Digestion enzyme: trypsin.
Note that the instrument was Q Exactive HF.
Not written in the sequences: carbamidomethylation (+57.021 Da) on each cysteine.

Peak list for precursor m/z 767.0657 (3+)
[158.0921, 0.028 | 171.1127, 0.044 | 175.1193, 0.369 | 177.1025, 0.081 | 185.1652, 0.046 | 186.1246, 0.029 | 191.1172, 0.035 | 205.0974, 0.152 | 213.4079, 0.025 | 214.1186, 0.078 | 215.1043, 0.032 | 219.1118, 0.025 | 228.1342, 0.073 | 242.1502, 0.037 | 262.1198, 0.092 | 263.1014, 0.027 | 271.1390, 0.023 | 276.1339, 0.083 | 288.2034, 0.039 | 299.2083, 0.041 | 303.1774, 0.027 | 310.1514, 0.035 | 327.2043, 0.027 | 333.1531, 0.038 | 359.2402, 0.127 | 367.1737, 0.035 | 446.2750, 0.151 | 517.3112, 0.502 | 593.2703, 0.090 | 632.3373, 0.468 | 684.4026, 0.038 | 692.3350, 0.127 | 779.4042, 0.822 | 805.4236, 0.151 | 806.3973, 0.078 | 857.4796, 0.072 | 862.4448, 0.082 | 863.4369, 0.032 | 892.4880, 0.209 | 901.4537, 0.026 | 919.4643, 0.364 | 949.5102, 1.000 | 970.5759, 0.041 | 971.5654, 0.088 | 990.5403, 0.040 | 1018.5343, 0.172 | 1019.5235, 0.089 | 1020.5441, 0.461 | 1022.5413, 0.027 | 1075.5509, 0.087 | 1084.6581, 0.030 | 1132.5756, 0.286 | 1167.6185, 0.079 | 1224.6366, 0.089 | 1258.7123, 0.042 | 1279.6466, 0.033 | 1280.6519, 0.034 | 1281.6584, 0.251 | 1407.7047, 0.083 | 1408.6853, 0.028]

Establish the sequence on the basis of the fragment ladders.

A neutral mass of 2298.175 Da follows from the precursor at m/z 767.0657 with charge 3+.

y ladder, starting at 19.018 for water plus a proton, read from the C-terminus:
y1 175.1193: +156.1015 = R
y2 288.2034: +113.0841 = L/I
y3 359.2402: +71.0368 = A
y4 446.2750: +87.0348 = S
y5 517.3112: +71.0362 = A
y6 632.3373: +115.0261 = D
y7 779.4042: +147.0669 = F
y8 892.4880: +113.0838 = L/I
y9 949.5102: +57.0222 = G
y10 1020.5441: +71.0339 = A
y11 1167.6185: +147.0744 = F
y12 1224.6366: +57.0181 = G
y13 1281.6584: +57.0218 = G
End of the y ladder to MH+: 1017.52 = a gap of unknown composition

b ladder, read from the N-terminal end, beginning with a proton (1.007):
b(n) 310.1514: +309.1441 = a gap of unknown composition
b(n) 367.1737: +57.0223 = G
b(n) 593.2703: +226.0966 = possibly E + P (order not shown)
b(n) 692.3350: +99.0647 = V
b(n) 805.4236: +113.0886 = L/I
b(n) 862.4448: +57.0212 = G
b(n) 919.4643: +57.0195 = G
b(n) 1018.5343: +99.0700 = V
b(n) 1075.5509: +57.0166 = G
b(n) 1132.5756: +57.0247 = G
b(n) 1279.6466: +147.0710 = F
b(n) 1407.7047: +128.0581 = possibly Q, or A + G (order not shown)

Together the steps give (309.1441 Da)G(226.0966 Da)VLGGVGGFAGLFDASALR, with each open stretch written as its mass. L = Leu or Ile.

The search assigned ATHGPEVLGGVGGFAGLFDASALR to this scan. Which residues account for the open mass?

ATH accounts for the 309.1441 gap (calc. 309.144).
PE accounts for the 226.0966 gap (calc. 226.095).
Whole peptide: calculated 2298.176 Da, measured 2298.175.

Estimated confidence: confident
Annotation: 158.0921: y1-NH3; 171.1127: internal LG; 175.1193: y1; 177.1025: internal GF-CO; 191.1172: internal FA-CO; 205.0974: internal GF; 214.1186: internal GGV; 219.1118: internal FA; 228.1342: internal LGG; 242.1502: internal AGL; 262.1198: internal GGF; 263.1014: internal FD; 271.1390: internal GGVG; 276.1339: internal GFA; 288.2034: y2; 310.1514: b3; 327.2043: internal VLGG; 359.2402: y3; 367.1737: b4; 446.2750: y4; 517.3112: y5; 593.2703: b6; 632.3373: y6; 692.3350: b7; 779.4042: y7; 805.4236: b8; 862.4448: b9; 892.4880: y8; 901.4537: b10-H2O; 919.4643: b10; 949.5102: y9; 990.5403: a11; 1018.5343: b11; 1020.5441: y10; 1075.5509: b12; 1132.5756: b13; 1167.6185: y11; 1224.6366: y12; 1279.6466: b14; 1280.6519: b14 iso1; 1281.6584: y13; 1407.7047: b16